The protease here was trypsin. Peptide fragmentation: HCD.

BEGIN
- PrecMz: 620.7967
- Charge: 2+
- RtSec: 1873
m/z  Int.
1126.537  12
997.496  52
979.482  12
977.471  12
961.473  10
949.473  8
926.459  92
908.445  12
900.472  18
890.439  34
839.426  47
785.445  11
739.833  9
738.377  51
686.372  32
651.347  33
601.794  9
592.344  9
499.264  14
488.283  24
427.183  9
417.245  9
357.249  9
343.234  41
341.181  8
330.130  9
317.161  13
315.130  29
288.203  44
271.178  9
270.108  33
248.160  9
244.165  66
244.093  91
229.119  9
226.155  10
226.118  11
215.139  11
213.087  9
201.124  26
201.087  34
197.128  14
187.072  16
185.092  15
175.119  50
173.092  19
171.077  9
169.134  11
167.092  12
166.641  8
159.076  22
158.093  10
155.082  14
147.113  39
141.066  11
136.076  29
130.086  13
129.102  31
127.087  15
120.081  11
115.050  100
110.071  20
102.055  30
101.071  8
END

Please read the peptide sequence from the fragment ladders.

Since the precursor at m/z 620.7967 has charge 2+, its neutral mass is 1239.579 Da.

y ions, from the C-terminus, starting at water plus a proton (19.018):
y1 175.119: +156.101 = R
y2 288.203: +113.084 = L/I
y3 417.245: +129.042 = E
y4 488.283: +71.038 = A
y5 651.347: +163.064 = Y
y6 738.377: +87.030 = S
y7 839.426: +101.049 = T
y8 926.459: +87.033 = S
y9 997.496: +71.037 = A
y10 1126.537: +129.041 = E
How far from the last y ion to MH+? 114.05 = tentatively N, or G + G

b series, N-terminal residue first, counted from a proton (1.007):
b(n) 115.050: +114.043 = tentatively N, or G + G
b(n) 244.093: +129.043 = E
b(n) 315.130: +71.037 = A

Together the steps give (114.043 Da)EASTSYAELR, with each open stretch written as its mass. Any L could be I.

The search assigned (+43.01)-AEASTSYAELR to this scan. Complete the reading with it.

(+43.01)-A weighs 114.043, for the gap of 114.043.
The whole peptide comes to 1239.573 Da, against 1239.579 measured.

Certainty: 99%
Fragment assignments:
102.055 → immonium E
115.050 → b1
136.076 → immonium Y
141.066 → int AS-H2O
158.093 → y1-NH3
159.076 → int AS
173.092 → int EA-CO
175.119 → y1
201.087 → int EA
244.093 → b2
271.178 → y2-NH3
288.203 → y2
315.130 → b3
417.245 → y3
488.283 → y4
651.347 → y5
738.377 → y6
839.426 → y7
908.445 → y8-H2O
926.459 → y8
979.482 → y9-H2O
997.496 → y9
1126.537 → y10